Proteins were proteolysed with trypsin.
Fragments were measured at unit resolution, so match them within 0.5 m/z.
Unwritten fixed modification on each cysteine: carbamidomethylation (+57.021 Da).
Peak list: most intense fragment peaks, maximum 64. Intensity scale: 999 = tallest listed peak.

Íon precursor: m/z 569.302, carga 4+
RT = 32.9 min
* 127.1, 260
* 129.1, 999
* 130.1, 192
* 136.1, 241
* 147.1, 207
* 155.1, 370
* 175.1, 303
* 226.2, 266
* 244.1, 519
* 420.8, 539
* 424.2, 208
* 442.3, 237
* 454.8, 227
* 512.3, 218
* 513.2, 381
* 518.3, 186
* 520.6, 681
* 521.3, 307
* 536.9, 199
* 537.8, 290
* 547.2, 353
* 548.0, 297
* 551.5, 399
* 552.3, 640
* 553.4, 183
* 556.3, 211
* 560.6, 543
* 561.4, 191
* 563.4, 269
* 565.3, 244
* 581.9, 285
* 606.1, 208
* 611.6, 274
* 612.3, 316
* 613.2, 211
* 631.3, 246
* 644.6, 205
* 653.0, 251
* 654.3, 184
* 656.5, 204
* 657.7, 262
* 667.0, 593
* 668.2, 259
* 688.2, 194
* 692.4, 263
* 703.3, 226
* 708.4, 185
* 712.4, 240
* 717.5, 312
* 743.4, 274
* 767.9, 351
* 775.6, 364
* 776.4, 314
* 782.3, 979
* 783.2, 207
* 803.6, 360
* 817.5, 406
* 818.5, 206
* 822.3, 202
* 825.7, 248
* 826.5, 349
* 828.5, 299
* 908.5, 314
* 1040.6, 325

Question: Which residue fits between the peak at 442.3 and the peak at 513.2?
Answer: Observed 70.9, residue mass 71.0, matched to alanine (A).

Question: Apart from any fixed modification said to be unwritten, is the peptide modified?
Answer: Nope.

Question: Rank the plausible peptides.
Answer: DDDRIPRPQPAATEAKAPTPK
Match confidence: 99%
Alternative assignments: none in contention

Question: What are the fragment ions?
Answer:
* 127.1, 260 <n/a>
* 129.1, 999 <y1-18>
* 130.1, 192 <n/a>
* 136.1, 241 <n/a>
* 147.1, 207 <y1>
* 155.1, 370 <n/a>
* 175.1, 303 <n/a>
* 226.2, 266 <y2-18>
* 244.1, 519 <y2>
* 420.8, 539 <n/a>
* 424.2, 208 <y4-18>
* 442.3, 237 <y4>
* 454.8, 227 <n/a>
* 512.3, 218 <n/a>
* 513.2, 381 <y5>
* 518.3, 186 <n/a>
* 520.6, 681 <n/a>
* 521.3, 307 <n/a>
* 536.9, 199 <n/a>
* 537.8, 290 <n/a>
* 547.2, 353 <b9^2>
* 548.0, 297 <n/a>
* 551.5, 399 <n/a>
* 552.3, 640 <n/a>
* 553.4, 183 <n/a>
* 556.3, 211 <n/a>
* 560.6, 543 <n/a>
* 561.4, 191 <n/a>
* 563.4, 269 <n/a>
* 565.3, 244 <n/a>
* 581.9, 285 <n/a>
* 606.1, 208 <n/a>
* 611.6, 274 <n/a>
* 612.3, 316 <n/a>
* 613.2, 211 <n/a>
* 631.3, 246 <b11^2>
* 644.6, 205 <n/a>
* 653.0, 251 <n/a>
* 654.3, 184 <n/a>
* 656.5, 204 <n/a>
* 657.7, 262 <n/a>
* 667.0, 593 <b12^2>
* 668.2, 259 <n/a>
* 688.2, 194 <n/a>
* 692.4, 263 <n/a>
* 703.3, 226 <n/a>
* 708.4, 185 <b13-18^2>
* 712.4, 240 <y7 or b6>
* 717.5, 312 <b13^2>
* 743.4, 274 <n/a>
* 767.9, 351 <n/a>
* 775.6, 364 <n/a>
* 776.4, 314 <n/a>
* 782.3, 979 <y15^2 or b14^2>
* 783.2, 207 <n/a>
* 803.6, 360 <n/a>
* 817.5, 406 <b15^2>
* 818.5, 206 <n/a>
* 822.3, 202 <n/a>
* 825.7, 248 <n/a>
* 826.5, 349 <n/a>
* 828.5, 299 <n/a>
* 908.5, 314 <n/a>
* 1040.6, 325 <n/a>

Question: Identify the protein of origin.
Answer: La-related protein 4 (Larp4, Q8BWW4), residues 451 to 471.

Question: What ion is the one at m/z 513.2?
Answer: The peak at m/z 513.2 is y5: the last 5 residues (APTPK), charge 1+.

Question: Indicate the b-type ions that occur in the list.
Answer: b9, b11, b12, b13 and b15.

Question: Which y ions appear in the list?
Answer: y1, y2, y4 and y5.